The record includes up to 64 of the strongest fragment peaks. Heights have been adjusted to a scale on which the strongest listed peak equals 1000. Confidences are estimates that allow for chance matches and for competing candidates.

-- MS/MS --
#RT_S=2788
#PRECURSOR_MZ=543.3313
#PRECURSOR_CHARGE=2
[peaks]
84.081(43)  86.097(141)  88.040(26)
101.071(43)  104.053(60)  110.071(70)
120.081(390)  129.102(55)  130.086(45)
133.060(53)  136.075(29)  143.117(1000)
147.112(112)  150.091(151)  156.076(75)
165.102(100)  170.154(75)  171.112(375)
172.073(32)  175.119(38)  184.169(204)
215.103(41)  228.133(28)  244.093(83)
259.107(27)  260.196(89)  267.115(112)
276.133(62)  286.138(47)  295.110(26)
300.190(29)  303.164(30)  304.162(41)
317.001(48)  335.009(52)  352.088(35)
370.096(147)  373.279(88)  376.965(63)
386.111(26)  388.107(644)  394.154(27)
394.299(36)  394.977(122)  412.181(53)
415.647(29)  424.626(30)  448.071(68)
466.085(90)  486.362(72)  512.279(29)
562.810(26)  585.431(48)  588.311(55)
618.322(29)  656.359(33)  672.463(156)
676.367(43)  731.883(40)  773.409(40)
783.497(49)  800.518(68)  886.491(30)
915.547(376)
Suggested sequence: AVDQSVLLLK
Assignment confidence: 99%
PTMs: none
Chemical formula: C49H88N12O15
Calculated mass: 1084.6492 Da
Bond coverage: 8 of 9
Neutral mass: 1084.648 Da
Residues the ladder does not order: A1-V2
Marked peaks: {"84.081": "K-NH3 immonium", "86.097": "L/I immonium", "88.040": "D immonium", "101.071": "Q immonium", "129.102": "y1-H2O+", "130.086": "y1-NH3+", "143.117": "a2+", "147.112": "y1+", "171.112": "b2+", "215.103": "internal-VD", "244.093": "internal-DQ", "260.196": "y2+", "286.138": "b3+", "300.190": "internal-SVL", "373.279": "y3+", "486.362": "y4+", "585.431": "y5+", "672.463": "y6+", "783.497": "y7-NH3+", "800.518": "y7+", "915.547": "y8+"}

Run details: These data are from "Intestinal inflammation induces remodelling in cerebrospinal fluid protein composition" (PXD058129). Taxon: Mus musculus. Recorded for this sample: material: cerebrospinal fluid; extract: ENRICH-iST bead enrichment. Proteins were subjected to digestion with trypsin. Instrument for these spectra: Q Exactive.